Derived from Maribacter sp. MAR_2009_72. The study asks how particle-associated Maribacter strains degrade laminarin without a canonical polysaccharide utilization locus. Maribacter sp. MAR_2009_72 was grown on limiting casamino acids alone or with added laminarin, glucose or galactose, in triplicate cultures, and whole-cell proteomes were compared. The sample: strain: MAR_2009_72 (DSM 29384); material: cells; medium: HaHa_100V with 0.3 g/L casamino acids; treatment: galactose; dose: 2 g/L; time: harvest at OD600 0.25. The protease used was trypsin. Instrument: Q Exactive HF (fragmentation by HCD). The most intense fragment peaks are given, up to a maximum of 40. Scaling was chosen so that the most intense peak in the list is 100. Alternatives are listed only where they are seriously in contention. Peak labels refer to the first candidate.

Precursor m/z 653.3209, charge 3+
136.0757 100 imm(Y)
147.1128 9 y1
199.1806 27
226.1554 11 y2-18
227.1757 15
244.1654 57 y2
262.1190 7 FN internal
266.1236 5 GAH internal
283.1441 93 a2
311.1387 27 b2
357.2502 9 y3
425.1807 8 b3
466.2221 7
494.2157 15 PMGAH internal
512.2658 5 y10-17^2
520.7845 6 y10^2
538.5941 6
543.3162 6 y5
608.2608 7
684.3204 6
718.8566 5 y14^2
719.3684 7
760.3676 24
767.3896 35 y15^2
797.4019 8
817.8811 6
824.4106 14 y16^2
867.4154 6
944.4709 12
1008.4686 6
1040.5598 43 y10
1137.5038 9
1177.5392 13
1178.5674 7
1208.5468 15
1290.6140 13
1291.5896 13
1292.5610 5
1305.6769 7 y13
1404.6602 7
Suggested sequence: YFNPMGAHPSAEIGELPK
Conf.: 99%
Next best: n/a
Molecular formula: C89H132N22O26S
Theoretical neutral mass: 1956.9404 Da
Error: +0.2 ppm
Explained intensity: 68%
Bond coverage: 9 of 17
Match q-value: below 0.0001
Observed mass: 1956.941 Da